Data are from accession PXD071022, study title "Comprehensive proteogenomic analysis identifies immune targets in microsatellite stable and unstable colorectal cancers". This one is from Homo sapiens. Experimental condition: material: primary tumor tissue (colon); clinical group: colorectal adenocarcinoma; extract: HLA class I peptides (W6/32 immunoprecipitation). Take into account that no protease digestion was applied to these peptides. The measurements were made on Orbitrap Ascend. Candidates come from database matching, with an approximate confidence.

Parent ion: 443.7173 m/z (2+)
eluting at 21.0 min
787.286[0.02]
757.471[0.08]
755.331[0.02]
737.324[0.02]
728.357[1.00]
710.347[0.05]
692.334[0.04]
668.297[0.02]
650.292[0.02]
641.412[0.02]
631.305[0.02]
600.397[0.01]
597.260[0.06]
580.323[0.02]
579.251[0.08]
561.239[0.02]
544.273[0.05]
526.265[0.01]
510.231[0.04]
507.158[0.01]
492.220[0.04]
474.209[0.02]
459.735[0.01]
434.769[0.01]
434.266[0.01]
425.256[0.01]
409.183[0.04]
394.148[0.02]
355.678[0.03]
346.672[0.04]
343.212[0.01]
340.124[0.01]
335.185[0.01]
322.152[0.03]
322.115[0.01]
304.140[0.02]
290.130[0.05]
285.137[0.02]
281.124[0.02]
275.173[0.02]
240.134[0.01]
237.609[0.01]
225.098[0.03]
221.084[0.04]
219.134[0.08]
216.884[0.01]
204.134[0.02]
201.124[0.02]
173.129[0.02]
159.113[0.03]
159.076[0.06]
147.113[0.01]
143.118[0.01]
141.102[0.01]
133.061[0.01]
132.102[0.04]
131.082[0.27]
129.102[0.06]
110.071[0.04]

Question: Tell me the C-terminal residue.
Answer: Residue: leucine or isoleucine (L/I).

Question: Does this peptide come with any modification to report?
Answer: None.

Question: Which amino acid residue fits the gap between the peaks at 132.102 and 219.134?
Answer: The residue matching the gap of 87.032 is serine (S), residue mass 87.032.

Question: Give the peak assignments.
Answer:
132.102,y1
219.134,y2
544.273,y5
631.305,y6
728.357,y7
159.076,b2
668.297,b7
755.331,b8
201.124,y2-H2O
526.265,y5-H2O
710.347,y7-H2O
355.678,y7-H2O^2+
650.292,b7-H2O
737.324,b8-H2O
131.082,a2
225.098,int SH
304.140,int PSH-H2O
322.152,int PSH
409.183,int PSHS
510.231,int PSHST
597.260,int PSHSTS
110.071,immonium H

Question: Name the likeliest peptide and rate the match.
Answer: SAPSHSTSL, near certain, 99%

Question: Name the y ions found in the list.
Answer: y1, y2, y5, y6 and y7.